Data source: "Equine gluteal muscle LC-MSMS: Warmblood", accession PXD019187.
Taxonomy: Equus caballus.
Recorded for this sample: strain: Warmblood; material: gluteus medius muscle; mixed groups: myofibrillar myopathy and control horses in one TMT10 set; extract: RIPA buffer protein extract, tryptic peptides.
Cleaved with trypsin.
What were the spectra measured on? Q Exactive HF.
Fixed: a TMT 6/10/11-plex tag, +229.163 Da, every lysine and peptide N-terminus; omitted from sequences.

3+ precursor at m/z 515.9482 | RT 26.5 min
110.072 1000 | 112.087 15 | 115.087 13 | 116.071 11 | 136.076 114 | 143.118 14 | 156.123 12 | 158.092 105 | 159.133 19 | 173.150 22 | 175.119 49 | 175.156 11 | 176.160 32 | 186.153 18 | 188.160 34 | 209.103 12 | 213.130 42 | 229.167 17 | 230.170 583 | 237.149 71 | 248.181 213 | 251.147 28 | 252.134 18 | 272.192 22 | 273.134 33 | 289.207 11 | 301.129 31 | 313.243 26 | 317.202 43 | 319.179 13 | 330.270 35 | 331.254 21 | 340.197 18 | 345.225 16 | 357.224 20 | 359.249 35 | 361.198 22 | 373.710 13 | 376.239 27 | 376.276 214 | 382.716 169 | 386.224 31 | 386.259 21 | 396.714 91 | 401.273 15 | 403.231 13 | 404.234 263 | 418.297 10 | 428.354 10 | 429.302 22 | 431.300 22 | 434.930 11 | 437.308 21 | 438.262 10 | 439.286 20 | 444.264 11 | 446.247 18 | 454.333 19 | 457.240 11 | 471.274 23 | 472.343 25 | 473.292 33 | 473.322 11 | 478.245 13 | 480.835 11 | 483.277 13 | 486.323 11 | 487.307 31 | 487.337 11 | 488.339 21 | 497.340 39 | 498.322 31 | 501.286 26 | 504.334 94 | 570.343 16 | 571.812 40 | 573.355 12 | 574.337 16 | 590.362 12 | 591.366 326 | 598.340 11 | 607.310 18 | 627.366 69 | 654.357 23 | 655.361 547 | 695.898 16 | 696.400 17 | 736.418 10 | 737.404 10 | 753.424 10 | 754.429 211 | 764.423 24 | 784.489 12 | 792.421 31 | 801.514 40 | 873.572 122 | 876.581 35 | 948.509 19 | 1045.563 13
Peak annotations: immonium H at 110.072 | immonium Y at 136.076 | whole tag at 230.170 | int PPG at 252.134 | int HY-CO at 273.134 | a1+ at 289.207 | int HY at 301.129 | b1+ at 317.202 | y1-NH3+ at 359.249 | a2+ at 376.239 | y1+ at 376.276 | b2-H2O+ at 386.224 | b6++ at 396.714 | b2+ at 404.234 | y5++ at 446.247 | a3+ at 473.292 | b7++ at 478.245 | b3-H2O+ at 483.277 | y2-H2O+ at 486.323 | y2-NH3+ at 487.307 | b3+ at 501.286 | y2+ at 504.334 | a4+ at 570.343 | y8++ at 571.812 | y3-H2O+ at 573.355 | y3-NH3+ at 574.337 | y3+ at 591.366 | b4+ at 598.340 | a5+ at 627.366 | b5+ at 655.361 | y4-H2O+ at 736.418 | y4-NH3+ at 737.404 | y4+ at 754.429 | a6+ at 764.423 | b6+ at 792.421 | y6+ at 948.509 | y7+ at 1045.563
Proposed peptide: SSPPGHYSQK (very strong)
Modified residues: only the fixed ones
Calculated mass: 1544.8353 Da
Precursor mass error: -8.1 ppm
Matched intensity: 69%
Bond coverage: 9 of 9
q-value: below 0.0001
Protein match: OCIA domain-containing protein 1 (OCIAD1, A0A3Q2HHW4)
Species: Equus caballus
Observed mass: 1544.823 Da
Residues the ladder does not order: none